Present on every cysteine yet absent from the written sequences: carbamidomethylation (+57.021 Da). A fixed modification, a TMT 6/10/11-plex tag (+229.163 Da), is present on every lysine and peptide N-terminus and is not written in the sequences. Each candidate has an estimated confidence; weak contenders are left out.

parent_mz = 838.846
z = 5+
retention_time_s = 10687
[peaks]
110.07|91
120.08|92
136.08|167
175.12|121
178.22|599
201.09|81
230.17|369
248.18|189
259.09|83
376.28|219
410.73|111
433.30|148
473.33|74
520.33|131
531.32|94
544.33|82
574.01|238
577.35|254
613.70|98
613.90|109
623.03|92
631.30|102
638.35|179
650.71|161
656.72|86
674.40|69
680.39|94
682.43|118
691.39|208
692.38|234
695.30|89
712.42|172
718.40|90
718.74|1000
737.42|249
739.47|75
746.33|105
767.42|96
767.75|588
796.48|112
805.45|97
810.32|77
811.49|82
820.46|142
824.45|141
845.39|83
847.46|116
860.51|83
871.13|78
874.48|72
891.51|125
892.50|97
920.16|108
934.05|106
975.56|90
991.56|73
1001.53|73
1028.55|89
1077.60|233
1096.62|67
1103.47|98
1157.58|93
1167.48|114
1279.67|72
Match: TIGTKPVAHIDQFTADM(ox)LGSAELAEEVSLNGSGK (confidence 0.90)
PTMs: oxidation on M17
Theoretical neutral mass: 4189.2185 Da
Share of listed intensity explained: 55%
Backbone bonds with an ion: 18 of 33
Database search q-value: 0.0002
Source protein: T-complex protein 1 subunit delta (Cct4, P80315)
Organism: Mus musculus
Matched peaks: 376.28 (y1); 433.30 (y2); 520.33 (y3); 577.35 (y4); 691.39 (y5); 891.51 (y7); 613.90 (b8++); 682.43 (b9++); 796.48 (b11++); 531.32 (b11+++); 860.51 (b12++); 574.01 (b12+++); 934.05 (b13++); 623.03 (b13+++); 656.72 (b14+++); 680.39 (b15+++); 1077.60 (b16++); 718.74 (b16+++); 767.75 (b17+++); 805.45 (b18+++); 824.45 (b19+++); 920.16 (b22+++); 874.48 (y7-NH3); 975.56 (b14-H2O++); 473.33 (a3); 201.09 (internal AE); 259.09 (internal EE); 110.07 (H immonium); 120.08 (F immonium); 230.17 (cleaved tag)

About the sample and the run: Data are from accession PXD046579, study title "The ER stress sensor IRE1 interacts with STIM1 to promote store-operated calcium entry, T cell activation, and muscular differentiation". Material from Mus musculus was analysed. Lysis, trypsin digestion, TMT labelling, pooling, Fe-NTA phosphopeptide enrichment; nanoLC C18 180 min gradient on Orbitrap Fusion Lumos, DDA with HCD MS2 in Orbitrap. Conditions of this sample: strain: mouse embryonic fibroblasts; material: cells; medium: 25 mM glucose medium; extract: Fe-NTA phosphopeptide enrichment; mixed genotypes: IRE1 knockout and IRE1 knockout with IRE1-HA re-expression. The enzyme used for digestion was trypsin. Acquisition: HCD on Orbitrap Fusion Lumos.